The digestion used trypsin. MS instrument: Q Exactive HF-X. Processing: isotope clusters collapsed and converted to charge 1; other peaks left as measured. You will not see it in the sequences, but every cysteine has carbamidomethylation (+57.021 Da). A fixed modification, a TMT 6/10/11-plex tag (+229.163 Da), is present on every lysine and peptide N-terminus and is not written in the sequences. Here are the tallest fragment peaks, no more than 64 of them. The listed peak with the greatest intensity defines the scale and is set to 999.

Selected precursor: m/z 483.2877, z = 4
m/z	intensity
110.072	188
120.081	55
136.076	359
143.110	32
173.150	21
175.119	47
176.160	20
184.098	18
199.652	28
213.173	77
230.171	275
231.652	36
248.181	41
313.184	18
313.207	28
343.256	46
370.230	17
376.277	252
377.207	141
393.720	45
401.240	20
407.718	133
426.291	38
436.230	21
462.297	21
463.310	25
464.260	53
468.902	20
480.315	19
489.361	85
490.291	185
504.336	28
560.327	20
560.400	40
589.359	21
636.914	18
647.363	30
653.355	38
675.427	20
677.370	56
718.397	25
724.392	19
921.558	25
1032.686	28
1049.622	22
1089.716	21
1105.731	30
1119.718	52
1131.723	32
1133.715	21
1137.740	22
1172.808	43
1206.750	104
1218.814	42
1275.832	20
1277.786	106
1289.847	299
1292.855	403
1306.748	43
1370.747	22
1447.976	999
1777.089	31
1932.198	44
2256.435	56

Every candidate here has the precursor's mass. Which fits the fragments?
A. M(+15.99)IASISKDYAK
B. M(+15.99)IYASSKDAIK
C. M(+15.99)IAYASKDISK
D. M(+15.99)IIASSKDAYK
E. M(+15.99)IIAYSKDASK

Option: B; peptide: M(+15.99)IYASSKDAIK. Matched fragment ions of the b and y series: 3 for A, 13 for B, 6 for C, 3 for D and 4 for E.

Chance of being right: 99%
Peaks accounted for:
376.277	y1
489.361	y2
560.400	y3
675.427	y4
1032.686	y5
1119.718	y6
1206.750	y7
1277.786	y8
377.207	b1
490.291	b2
653.355	b3
724.392	b4
1370.747	b8
426.291	b2-CH4SO
589.359	b3-CH4SO
1306.748	b8-CH4SO
462.297	a2
560.327	internal SKD
647.363	internal SSKD
136.076	imm(Y)
230.171	whole tag